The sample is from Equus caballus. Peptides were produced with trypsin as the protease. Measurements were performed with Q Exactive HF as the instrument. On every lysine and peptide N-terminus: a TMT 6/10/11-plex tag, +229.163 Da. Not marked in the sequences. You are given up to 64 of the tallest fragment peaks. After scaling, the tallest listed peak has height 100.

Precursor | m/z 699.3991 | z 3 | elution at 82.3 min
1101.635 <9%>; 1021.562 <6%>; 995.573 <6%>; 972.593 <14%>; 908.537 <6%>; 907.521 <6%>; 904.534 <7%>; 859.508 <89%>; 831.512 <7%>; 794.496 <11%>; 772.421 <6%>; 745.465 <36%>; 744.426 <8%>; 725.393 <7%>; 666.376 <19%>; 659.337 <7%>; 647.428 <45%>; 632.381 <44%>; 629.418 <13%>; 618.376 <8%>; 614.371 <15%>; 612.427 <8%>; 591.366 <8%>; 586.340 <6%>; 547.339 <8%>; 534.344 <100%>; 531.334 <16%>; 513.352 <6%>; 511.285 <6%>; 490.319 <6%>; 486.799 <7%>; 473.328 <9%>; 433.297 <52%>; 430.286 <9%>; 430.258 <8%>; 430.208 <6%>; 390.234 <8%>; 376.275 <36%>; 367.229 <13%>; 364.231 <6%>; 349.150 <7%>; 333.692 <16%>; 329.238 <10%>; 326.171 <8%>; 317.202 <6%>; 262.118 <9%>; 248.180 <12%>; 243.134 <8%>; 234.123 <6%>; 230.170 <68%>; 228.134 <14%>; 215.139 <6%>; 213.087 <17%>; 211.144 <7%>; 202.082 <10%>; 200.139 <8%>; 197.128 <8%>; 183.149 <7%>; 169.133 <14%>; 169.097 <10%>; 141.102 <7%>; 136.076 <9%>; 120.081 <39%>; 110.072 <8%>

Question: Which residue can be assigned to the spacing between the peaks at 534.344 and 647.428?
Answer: A difference of 113.084 is observed; it matches leucine or isoleucine (L/I), residue mass 113.084.

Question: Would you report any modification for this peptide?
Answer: None.

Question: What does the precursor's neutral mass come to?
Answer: First m/z − 1.00728, then × 3: 2095.175 Da.

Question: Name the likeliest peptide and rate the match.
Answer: SITTLNIESNFITGK (0.99)

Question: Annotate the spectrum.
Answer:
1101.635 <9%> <b8+>; 1021.562 <6%> <?>; 995.573 <6%> <y7+>; 972.593 <14%> <b7+>; 908.537 <6%> <y6+>; 907.521 <6%> <?>; 904.534 <7%> <?>; 859.508 <89%> <b6+>; 831.512 <7%> <a6+>; 794.496 <11%> <y5+>; 772.421 <6%> <?>; 745.465 <36%> <b5+>; 744.426 <8%> <?>; 725.393 <7%> <?>; 666.376 <19%> <?>; 659.337 <7%> <?>; 647.428 <45%> <y4+>; 632.381 <44%> <b4+>; 629.418 <13%> <y4-H2O+>; 618.376 <8%> <?>; 614.371 <15%> <b4-H2O+>; 612.427 <8%> <?>; 591.366 <8%> <?>; 586.340 <6%> <?>; 547.339 <8%> <?>; 534.344 <100%> <y3+>; 531.334 <16%> <b3+>; 513.352 <6%> <?>; 511.285 <6%> <?>; 490.319 <6%> <?>; 486.799 <7%> <?>; 473.328 <9%> <?>; 433.297 <52%> <y2+>; 430.286 <9%> <b2+>; 430.258 <8%> <?>; 430.208 <6%> <?>; 390.234 <8%> <?>; 376.275 <36%> <y1+>; 367.229 <13%> <?>; 364.231 <6%> <?>; 349.150 <7%> <internal SNF>; 333.692 <16%> <?>; 329.238 <10%> <?>; 326.171 <8%> <?>; 317.202 <6%> <b1+>; 262.118 <9%> <internal NF>; 248.180 <12%> <?>; 243.134 <8%> <internal IE>; 234.123 <6%> <internal NF-CO>; 230.170 <68%> <intact tag>; 228.134 <14%> <internal LN>; 215.139 <6%> <internal IT>; 213.087 <17%> <?>; 211.144 <7%> <?>; 202.082 <10%> <internal SN>; 200.139 <8%> <internal LN-CO>; 197.128 <8%> <internal IT-H2O>; 183.149 <7%> <?>; 169.133 <14%> <?>; 169.097 <10%> <?>; 141.102 <7%> <?>; 136.076 <9%> <?>; 120.081 <39%> <immonium F>; 110.072 <8%> <?>

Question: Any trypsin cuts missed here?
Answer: No site was missed.

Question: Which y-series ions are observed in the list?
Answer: y1, y2, y3, y4, y5, y6 and y7.